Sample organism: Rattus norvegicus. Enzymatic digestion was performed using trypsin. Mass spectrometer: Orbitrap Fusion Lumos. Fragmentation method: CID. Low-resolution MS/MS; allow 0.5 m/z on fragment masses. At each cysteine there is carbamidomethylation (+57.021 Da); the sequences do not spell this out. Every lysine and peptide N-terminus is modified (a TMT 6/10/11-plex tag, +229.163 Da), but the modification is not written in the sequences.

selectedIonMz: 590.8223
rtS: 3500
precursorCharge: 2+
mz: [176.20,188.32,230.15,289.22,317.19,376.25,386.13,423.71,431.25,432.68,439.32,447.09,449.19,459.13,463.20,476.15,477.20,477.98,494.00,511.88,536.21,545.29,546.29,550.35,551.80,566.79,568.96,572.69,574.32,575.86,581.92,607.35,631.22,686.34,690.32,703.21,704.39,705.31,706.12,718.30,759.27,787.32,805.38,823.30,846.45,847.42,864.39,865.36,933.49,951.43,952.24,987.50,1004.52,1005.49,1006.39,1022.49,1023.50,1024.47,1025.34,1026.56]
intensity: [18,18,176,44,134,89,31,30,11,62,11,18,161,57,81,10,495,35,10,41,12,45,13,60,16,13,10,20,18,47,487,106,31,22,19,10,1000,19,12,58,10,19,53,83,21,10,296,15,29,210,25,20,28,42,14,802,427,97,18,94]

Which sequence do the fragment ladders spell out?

The 2+ precursor at m/z 590.8223 corresponds to a neutral mass of 1179.630 Da.

For the y series, read from the C-terminus and start from water plus a proton (19.018):
y1 376.25: +357.23 = K(+229.16)
y2 463.20: +86.95 = S
y3 550.35: +87.15 = S
y4 607.35: +57.00 = G
y5 704.39: +97.04 = P
y6 864.39: +160.00 = C(+57.02)
The whole peptide (MH+) lies 316.25 above the last y ion, matching S with the terminal +229.16

b series, read from the N-terminus, starting from a proton (1.007):
b1 317.19: +316.18 = S with the terminal +229.16
b2 477.20: +160.01 = C(+57.02)
b4 631.22: +154.02 = a gap that could be G + P
b5 718.30: +87.08 = S
b6 805.38: +87.08 = S
Remainder from the last b ion to MH+ minus water: 357.25 = K(+229.16)

The spectrum matches SCPGSSK, whose calculated mass is 1179.632 Da.

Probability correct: 0.99
Ions assigned: 376.25 = y1; 463.20 = y2; 550.35 = y3; 607.35 = y4; 704.39 = y5; 864.39 = y6; 432.68 = y6^2; 317.19 = b1; 477.20 = b2; 631.22 = b4; 718.30 = b5; 805.38 = b6; 686.34 = y5-H2O; 846.45 = y6-H2O; 423.71 = y6-H2O^2; 459.13 = b2-H2O; 289.22 = a1; 449.19 = a2; 581.92 = precursor-H2O^2; 705.31 = y5 13C; 865.36 = y6 13C